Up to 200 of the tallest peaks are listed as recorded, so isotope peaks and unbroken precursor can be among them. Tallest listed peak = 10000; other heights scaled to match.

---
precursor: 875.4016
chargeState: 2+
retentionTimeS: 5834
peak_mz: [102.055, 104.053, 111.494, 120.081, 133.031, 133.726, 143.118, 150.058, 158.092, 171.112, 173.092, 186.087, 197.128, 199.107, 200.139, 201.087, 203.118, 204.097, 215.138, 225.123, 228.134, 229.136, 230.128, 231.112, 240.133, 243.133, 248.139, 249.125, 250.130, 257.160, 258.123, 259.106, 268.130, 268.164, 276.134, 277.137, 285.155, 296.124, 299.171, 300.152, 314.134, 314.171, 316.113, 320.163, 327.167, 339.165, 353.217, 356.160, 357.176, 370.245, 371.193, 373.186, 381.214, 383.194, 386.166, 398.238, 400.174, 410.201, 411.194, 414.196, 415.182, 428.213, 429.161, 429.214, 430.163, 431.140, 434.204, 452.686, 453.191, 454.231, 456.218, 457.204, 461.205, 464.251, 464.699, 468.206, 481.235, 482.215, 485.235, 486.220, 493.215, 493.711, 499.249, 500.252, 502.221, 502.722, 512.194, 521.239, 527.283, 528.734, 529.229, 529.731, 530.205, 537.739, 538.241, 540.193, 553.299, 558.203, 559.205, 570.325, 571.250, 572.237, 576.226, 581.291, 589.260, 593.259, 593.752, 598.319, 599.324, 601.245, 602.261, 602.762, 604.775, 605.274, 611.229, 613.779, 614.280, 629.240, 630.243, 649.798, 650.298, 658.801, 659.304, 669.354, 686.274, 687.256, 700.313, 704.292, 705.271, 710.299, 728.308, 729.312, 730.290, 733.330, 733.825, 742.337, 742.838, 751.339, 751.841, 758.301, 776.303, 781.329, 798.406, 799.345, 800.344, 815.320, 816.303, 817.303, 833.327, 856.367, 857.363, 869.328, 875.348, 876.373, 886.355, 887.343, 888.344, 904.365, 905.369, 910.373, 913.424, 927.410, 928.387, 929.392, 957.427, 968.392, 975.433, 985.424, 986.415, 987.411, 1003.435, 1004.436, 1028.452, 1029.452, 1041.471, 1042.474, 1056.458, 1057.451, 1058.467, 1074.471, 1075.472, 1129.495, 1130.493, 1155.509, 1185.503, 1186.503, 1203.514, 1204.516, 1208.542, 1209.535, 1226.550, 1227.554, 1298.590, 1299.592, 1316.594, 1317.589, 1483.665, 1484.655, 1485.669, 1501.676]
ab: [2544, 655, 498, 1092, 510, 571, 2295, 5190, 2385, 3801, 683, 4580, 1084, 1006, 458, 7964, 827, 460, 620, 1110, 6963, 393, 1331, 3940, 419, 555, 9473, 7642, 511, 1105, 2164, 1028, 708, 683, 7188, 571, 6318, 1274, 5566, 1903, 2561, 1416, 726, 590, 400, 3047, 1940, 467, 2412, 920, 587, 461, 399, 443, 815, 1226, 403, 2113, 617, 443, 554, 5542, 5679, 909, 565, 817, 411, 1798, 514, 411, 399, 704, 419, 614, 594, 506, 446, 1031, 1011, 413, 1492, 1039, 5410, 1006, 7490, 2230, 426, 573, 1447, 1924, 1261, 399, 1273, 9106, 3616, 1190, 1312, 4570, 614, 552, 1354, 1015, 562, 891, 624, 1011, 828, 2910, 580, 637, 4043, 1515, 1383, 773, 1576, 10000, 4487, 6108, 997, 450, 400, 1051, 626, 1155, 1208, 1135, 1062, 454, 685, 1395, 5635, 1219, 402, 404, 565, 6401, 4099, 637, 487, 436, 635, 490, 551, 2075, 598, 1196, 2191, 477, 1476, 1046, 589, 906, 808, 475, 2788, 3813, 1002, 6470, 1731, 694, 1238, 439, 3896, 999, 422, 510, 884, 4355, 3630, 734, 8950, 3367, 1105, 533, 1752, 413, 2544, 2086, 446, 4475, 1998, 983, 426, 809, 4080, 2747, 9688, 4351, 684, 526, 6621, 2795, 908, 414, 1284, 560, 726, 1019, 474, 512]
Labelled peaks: 150.058 [y1 +M]; 249.125 [y2 +V]; 320.163 [y3 +A]; 434.204 [y4 +N]; 276.134 [b2 +QF]; 373.186 [b3 +P]; 589.260 [b5 +TD]; 704.292 [b6 +D]; 833.327 [b7 +E]; 904.365 [b8 +A]; 1003.435 [b9 +V]; 1074.471 [b10 +A]; 1203.514 [b11 +E]; 1316.594 [b12 +I]; 1501.676 [b14 +NA]; 258.123 [b2-H2O]; 259.106 [b2-NH3]; 356.160 [b3-NH3]; 456.218 [b4-H2O]; 457.204 [b4-NH3]; 571.250 [b5-H2O]; 572.237 [b5-NH3]; 686.274 [b6-H2O]; 687.256 [b6-NH3]; 815.320 [b7-H2O]; 816.303 [b7-NH3]; 886.355 [b8-H2O]; 887.343 [b8-NH3]; 985.424 [b9-H2O]; 986.415 [b9-NH3]; 1056.458 [b10-H2O]; 1185.503 [b11-H2O]; 1298.590 [b12-H2O]; 1483.665 [b14-H2O]; 1484.655 [b14-NH3]; 248.139 [a2]; 876.373 [a8]; 975.433 [a9]; 285.155 [internal-NAV]; 296.124 [internal-PTD-H2O]; 299.171 [internal-INA]; 300.152 [internal-EAV]; 314.134 [internal-PTD]; 314.171 [internal-AEI]; 316.113 [internal-DEA]; 339.165 [internal-EIN-H2O]; 357.176 [internal-EIN]; 371.193 [internal-EAVA]; 398.238 [internal-INAV]; 415.182 [internal-DEAV]; 428.213 [internal-AEIN]; 429.161 [internal-PTDD]; 431.140 [internal-DDEA]; 461.205 [internal-FPTD]; 558.203 [internal-PTDDE]; 629.240 [internal-PTDDEA]; 102.055 [immonium E]; 104.053 [immonium M]; 120.081 [immonium F]; 250.130 [y2 isotope]; 277.137 [b2 isotope]; 429.214 [internal-AEIN isotope]; 430.163 [internal-PTDD isotope]; 559.205 [internal-PTDDE isotope]; 630.243 [internal-PTDDEA isotope]; 817.303 [b7-NH3 isotope]; 888.344 [b8-NH3 isotope]; 905.369 [b8 isotope]; 987.411 [b9-NH3 isotope]; 1004.436 [b9 isotope]; 1075.472 [b10 isotope]; 1186.503 [b11-H2O isotope]; 1204.516 [b11 isotope]; 1299.592 [b12-H2O isotope]; 1317.589 [b12 isotope]; 1485.669 [b14-NH3 isotope]
Leading candidate: QFPTDDEAVAEINAVM (confident)
Mods: none
Calculated monoisotopic mass: 1748.7927 Da
Error: -2.3 ppm
Bond coverage: 13 of 15
Taxon: Homo sapiens
Order not shown by the fragments: Q1-F2, T4-D5

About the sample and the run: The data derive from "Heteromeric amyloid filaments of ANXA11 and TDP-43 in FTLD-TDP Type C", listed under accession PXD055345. Sample organism: Homo sapiens. The protein sample was treated with chymotrypsin for digestion. MS2 spectra: HCD, acquired on Q Exactive Plus.